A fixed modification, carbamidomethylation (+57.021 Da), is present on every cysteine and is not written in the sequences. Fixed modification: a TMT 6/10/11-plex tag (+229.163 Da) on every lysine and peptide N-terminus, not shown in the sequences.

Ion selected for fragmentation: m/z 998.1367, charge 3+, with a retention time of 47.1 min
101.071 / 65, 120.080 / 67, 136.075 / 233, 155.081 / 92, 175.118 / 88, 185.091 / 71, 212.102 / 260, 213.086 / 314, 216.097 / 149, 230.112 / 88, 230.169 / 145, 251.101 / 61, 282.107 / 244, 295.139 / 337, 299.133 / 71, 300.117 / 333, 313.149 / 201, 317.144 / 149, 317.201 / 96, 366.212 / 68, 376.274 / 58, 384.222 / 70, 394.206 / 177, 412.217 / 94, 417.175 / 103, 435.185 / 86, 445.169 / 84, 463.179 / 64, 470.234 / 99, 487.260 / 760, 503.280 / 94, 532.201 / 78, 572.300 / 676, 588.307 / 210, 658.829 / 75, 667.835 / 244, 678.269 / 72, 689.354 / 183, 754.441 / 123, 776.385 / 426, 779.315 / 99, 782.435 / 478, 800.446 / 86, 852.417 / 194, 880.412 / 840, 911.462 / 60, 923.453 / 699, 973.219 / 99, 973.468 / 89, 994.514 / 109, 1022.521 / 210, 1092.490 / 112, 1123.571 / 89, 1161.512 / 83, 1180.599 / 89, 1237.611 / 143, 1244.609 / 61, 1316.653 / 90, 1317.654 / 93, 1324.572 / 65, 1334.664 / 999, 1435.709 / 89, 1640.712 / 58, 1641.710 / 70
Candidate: SWS(+79.97)PLPDSYSQTPGGTVFSTTPGGTR, 0.99
PTMs: phosphorylation on S3
Chemical formula: C126[13C]4H196N32[15N]O46P
Precursor error: +0.9 ppm
Matched intensity: 86%
Bonds covered: 16 of 25
Source protein: Eukaryotic translation initiation factor 4E-binding protein 3 (eif4ebp3, Q5U3D2)
Residues: 21-46
Measured neutral mass: 2991.388 Da
Residues whose order the peaks leave open: S3-L5, P6-D7, S8-Q11, P22-T25
Fragment assignments:
| m/z | ion |
|---|---|
| 101.071 | Imm-Q |
| 120.080 | Imm-F |
| 136.075 | Imm-Y |
| 155.081 | PG internal |
| 175.118 | y1 |
| 185.091 | PD-CO internal |
| 212.102 | PGG internal |
| 213.086 | PD internal |
| 216.097 | SQ internal |
| 230.112 | QT internal |
| 230.169 | cleaved tag |
| 251.101 | SY internal |
| 282.107 | PDS-H2O internal |
| 299.133 | SQT-H2O internal |
| 300.117 | PDS internal |
| 313.149 | TPGG internal |
| 317.144 | SQT internal |
| 317.201 | b1 |
| 412.217 | PGGTV internal |
| 463.179 | PDSY internal |
| 470.234 | y5-NH3 |
| 487.260 | y5 |
| 503.280 | b2 |
| 572.300 | b3-H3PO4 |
| 588.307 | y6 |
| 658.829 | y14-H2O++ |
| 667.835 | y14++ |
| 678.269 | PDSYSQ internal |
| 689.354 | y7 |
| 776.385 | y8 |
| 782.435 | b5-H3PO4 |
| 852.417 | a5 |
| 880.412 | b5 |
| 923.453 | y9 |
| 994.514 | b7-H3PO4 |
| 1022.521 | y10 |
| 1092.490 | b7 |
| 1123.571 | y11 |
| 1161.512 | b8-H2O |
| 1180.599 | y12 |
| 1237.611 | y13 |
| 1244.609 | b9-H3PO4 |
| 1316.653 | y14-H2O |
| 1317.654 | y14-H2O isotope |
| 1324.572 | b9-H2O |
| 1334.664 | y14 |
| 1435.709 | y15 |
| 1640.712 | b12-H2O |
| 1641.710 | b12-H2O isotope |

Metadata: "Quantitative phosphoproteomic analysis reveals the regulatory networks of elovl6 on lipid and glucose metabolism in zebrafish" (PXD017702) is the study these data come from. The sample was obtained from Danio rerio. The study asks how loss of the fatty acid elongase elovl6 rewires lipid and glucose metabolism in zebrafish liver. Livers of wild-type and elovl6 knockout fish (three fish pooled per sample, three samples per genotype) were analysed by transcriptomics, TMT proteomics and TMT phosphoproteomics. These runs are high-pH fractions of one TMT-labelled, phosphopeptide-enriched pool holding both genotypes. The sample: material: liver; extract: IMAC phosphopeptide enrichment; tmt mix: wild type and elovl6 knockout livers. The digestion used trypsin. Acquisition: HCD on Q Exactive Plus.